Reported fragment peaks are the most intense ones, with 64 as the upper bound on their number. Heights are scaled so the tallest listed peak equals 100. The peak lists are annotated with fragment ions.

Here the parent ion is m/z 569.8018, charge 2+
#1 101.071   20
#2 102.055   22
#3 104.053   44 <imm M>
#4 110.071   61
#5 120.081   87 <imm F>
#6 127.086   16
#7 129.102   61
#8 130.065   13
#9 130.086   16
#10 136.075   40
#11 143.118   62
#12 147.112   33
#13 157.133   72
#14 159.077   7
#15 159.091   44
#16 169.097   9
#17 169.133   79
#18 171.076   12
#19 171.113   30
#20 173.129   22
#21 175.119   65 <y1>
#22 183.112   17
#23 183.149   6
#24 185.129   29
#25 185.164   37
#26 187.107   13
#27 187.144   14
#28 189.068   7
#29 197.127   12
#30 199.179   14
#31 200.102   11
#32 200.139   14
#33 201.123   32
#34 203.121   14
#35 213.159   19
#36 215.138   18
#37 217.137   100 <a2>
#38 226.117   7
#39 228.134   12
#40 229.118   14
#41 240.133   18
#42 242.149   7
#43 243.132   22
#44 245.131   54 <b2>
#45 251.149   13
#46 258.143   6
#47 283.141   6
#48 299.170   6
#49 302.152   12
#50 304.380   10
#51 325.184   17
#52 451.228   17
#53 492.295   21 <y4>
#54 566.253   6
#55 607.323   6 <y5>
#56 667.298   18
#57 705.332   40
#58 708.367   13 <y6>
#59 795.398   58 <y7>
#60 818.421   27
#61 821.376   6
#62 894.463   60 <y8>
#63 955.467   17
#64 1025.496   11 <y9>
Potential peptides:
1. IMVSTDLFGR [99%]
PTMs: none
Molecular formula: C50H83N13O15S
Monoisotopic mass: 1137.5852 Da
Precursor error: +3.3 ppm
Share of listed intensity explained: 31%
Bonds covered: 7 of 9
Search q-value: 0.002
Measured neutral mass: 1137.589 Da

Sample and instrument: Sampled organism(s): Prorocentrum donghaiense. The sample: material: cells (field phytoplankton); setting: coastal sea, dinoflagellate bloom area; extract: tryptic peptides, high-pH reversed-phase fraction. The enzyme used for digestion was trypsin. The mass spectrometer used was Q Exactive HF, with HCD as the fragmentation method.